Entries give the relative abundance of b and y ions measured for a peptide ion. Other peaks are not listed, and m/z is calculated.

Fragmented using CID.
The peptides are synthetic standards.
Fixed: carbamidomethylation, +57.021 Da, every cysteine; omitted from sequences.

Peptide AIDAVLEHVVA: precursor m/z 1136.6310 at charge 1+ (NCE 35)
425.251 3 y4
554.293 1 y5
667.377 3 y6
712.388 3 b7
837.483 3 y8
849.446 29 b8
948.515 100 b9
952.510 1 y9
1047.583 63 b10

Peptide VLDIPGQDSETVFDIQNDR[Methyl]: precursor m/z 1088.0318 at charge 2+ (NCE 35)
328.187 2 b3
418.204 2 y3
441.271 1 b4
546.263 5 y4
659.347 5 y5
723.404 2 b7
774.374 10 y6
838.430 1 b8
867.900 100 y15++
921.442 19 y7
924.442 17 y16++
981.956 1 y17++
1020.511 4 y8
1038.498 2 y18++
1054.505 4 b10
1121.559 8 y9
1155.553 2 b11
1250.601 2 y10
1254.621 9 b12
1337.633 7 y11
1401.690 4 b13
1452.660 6 y12
1516.717 2 b14
1580.719 1 y13
1629.801 4 b15
1637.740 2 y14
1734.793 22 y15
1986.929 1 b18

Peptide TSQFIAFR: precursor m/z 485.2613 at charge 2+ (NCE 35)
175.119 11 y1
189.087 13 b2
253.658 1 y4++
317.146 10 b3
322.187 38 y2
327.192 2 y5++
391.221 88 y6++
393.224 73 y3
434.737 11 y7++
464.214 35 b4
506.309 58 y4
577.298 37 b5
648.335 17 b6
653.377 100 y5
781.436 56 y6
795.404 8 b7
868.468 2 y7

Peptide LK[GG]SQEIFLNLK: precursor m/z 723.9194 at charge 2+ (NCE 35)
260.197 3 y2
356.229 20 b2
374.240 9 y3
407.227 1 b6++
443.261 7 b3
487.324 11 y4
537.303 2 b8++
571.320 2 b4
594.325 2 b9++
634.392 28 y5
650.867 5 b10++
667.377 38 y10++
700.362 8 b5
747.476 11 y6
813.446 16 b6
876.519 11 y7
960.515 10 b7
1004.578 12 y8
1073.599 17 b8
1091.609 100 y9
1187.642 5 b9
1300.726 5 b10

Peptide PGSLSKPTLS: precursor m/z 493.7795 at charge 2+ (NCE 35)
155.081 17 b2
219.134 14 y2
242.114 38 b3
355.198 45 b4
384.716 3 b8++
417.234 52 y4
441.258 83 b9++
442.230 48 b5
545.329 31 y5
570.325 48 b6
632.361 100 y6
745.445 28 y7
768.425 14 b8
832.477 55 y8
881.509 24 b9
889.499 38 y9

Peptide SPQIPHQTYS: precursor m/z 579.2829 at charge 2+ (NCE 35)
185.092 1 b2
269.113 6 y2
313.151 6 b3
370.161 2 y3
426.235 27 b4
445.230 9 b8++
487.241 8 y8++
498.219 3 y4
523.287 3 b5
526.762 100 b9++
535.767 8 y9++
635.278 2 y5
660.346 4 b6
732.331 54 y6
788.405 5 b7
845.415 12 y7
889.453 9 b8
973.474 3 y8
1052.516 1 b9

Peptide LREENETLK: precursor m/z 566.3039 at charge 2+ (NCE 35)
260.197 20 y2
270.192 10 b2
321.664 1 b5++
361.245 34 y3
386.185 5 b6++
399.235 7 b3
436.709 10 b7++
490.287 4 y4
493.251 4 b8++
509.762 6 y8++
528.278 27 b4
604.330 18 y5
642.321 16 b5
733.373 7 y6
771.363 71 b6
862.415 21 y7
872.411 77 b7
985.495 100 b8

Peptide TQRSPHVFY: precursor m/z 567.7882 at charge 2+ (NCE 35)
182.081 2 y1
329.150 17 y2
354.183 36 b6++
386.215 4 b3
403.717 70 b7++
428.218 13 y3
473.247 3 b4
477.251 100 b8++
662.330 3 y5
707.358 23 b6
749.362 1 y6
806.427 31 b7
905.463 2 y7
953.495 1 b8

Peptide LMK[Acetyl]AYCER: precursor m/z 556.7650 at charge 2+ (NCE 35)
175.119 3 y1
245.132 12 b2
304.162 7 y2
405.188 2 b6++
415.237 63 b3
434.703 84 y6++
464.192 26 y3
486.274 22 b4
500.223 36 y7++
627.255 55 y4
649.338 11 b5
698.293 100 y5
809.368 4 b6
868.398 75 y6
938.411 5 b7
999.439 2 y7

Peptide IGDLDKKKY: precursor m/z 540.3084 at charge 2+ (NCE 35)
171.113 1 b2
182.081 16 y1
286.140 10 b3
310.176 9 y2
385.724 6 b7++
397.742 6 y6++
399.224 4 b4
438.271 4 y3
449.771 100 b8++
455.256 12 y7++
483.766 24 y8++
514.251 11 b5
566.366 11 y4
642.346 5 b6
681.393 10 y5
770.441 14 b7
794.477 7 y6
898.536 9 b8
909.504 2 y7
966.525 3 y8